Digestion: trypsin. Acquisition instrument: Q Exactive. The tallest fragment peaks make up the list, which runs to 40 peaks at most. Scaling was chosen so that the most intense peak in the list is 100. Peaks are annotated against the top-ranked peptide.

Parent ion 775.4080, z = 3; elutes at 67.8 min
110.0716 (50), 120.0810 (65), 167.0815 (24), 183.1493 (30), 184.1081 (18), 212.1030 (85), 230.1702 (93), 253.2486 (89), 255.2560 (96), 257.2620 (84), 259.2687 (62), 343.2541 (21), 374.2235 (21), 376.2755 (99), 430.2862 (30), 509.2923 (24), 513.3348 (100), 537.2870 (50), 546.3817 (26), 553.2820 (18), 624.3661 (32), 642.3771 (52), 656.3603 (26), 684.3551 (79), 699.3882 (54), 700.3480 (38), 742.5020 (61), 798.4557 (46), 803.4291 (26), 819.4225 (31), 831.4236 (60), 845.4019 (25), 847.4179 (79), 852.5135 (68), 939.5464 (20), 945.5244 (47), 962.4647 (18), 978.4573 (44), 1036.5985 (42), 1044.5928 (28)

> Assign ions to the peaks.
y1 +K[TMT6plex] 376.2755, y2 +H 513.3348, y3 +E 642.3771, y5 +PI 852.5135, y6 +S 939.5464, y7 +P 1036.5985, b2 +[TMT6plex]-SG 374.2235, b3 +Y 537.2870, b4 +F 684.3551, b5 +F 831.4236, b6 +M[Oxidation] 978.4573, y3-H2O 624.3661, a3 509.2923, a4 656.3603, a5 803.4291, internal PN-CO 184.1081, internal PN 212.1030, H immonium 110.0716, F immonium 120.0810, intact tag 230.1702

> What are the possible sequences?
[TMT6plex]-SGYFFM[Oxidation]PNVPSPIEHK[TMT6plex] [almost certain]

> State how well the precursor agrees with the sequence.
The m/z should be 775.4098 in theory, so the error is -2.4 ppm.